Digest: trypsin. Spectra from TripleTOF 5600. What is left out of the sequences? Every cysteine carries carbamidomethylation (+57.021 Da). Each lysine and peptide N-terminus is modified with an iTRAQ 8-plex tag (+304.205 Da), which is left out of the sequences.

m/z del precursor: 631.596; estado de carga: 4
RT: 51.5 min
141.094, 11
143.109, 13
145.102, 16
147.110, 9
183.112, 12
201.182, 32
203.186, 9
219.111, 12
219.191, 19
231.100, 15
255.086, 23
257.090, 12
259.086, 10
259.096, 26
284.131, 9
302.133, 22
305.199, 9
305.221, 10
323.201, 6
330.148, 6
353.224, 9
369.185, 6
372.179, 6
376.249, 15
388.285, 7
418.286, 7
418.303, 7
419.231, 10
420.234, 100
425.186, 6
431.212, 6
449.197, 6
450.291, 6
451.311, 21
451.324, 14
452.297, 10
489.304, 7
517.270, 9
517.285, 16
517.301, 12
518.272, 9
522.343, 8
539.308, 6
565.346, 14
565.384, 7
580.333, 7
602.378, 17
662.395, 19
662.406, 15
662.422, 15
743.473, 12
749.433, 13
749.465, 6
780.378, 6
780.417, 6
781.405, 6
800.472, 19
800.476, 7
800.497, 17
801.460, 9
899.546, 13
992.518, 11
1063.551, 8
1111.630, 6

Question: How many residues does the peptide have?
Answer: Residues: 18.

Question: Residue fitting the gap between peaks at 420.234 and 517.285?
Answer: Here the gap is 97.051, a match for proline (P) with its residue mass of 97.053.

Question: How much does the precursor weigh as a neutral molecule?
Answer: 2522.355 Da. Working: subtract the proton mass 1.00728 from the m/z, then multiply by 4.

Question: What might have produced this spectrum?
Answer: DPILGVTEAFLADQSPNK
Certainty: 0.99

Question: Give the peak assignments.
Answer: y1 = 451.324 | y2 = 565.346 | y3 = 662.406 | y4 = 749.433 | y6 = 992.518 | y7 = 1063.551 | b1 = 420.234 | b2 = 517.285 | b5 = 800.476 | b6 = 899.546 | y3-NH3 2+ = 323.201 | b8-H2O = 1111.630 | a2 = 489.304 | a3 = 602.378 | int(TEA) = 302.133 | int(TEAF) = 449.197

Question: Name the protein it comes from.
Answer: Aspartate aminotransferase (Ahy_B03g066626, A0A445A4K0), residues 37 to 54 (not unique: other genes encoding it, 1).

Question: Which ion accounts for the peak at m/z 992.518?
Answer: m/z 992.518 is identified as y6, representing the last 6 residues (DQSPNK), charge 1+.

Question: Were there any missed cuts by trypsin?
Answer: None were missed.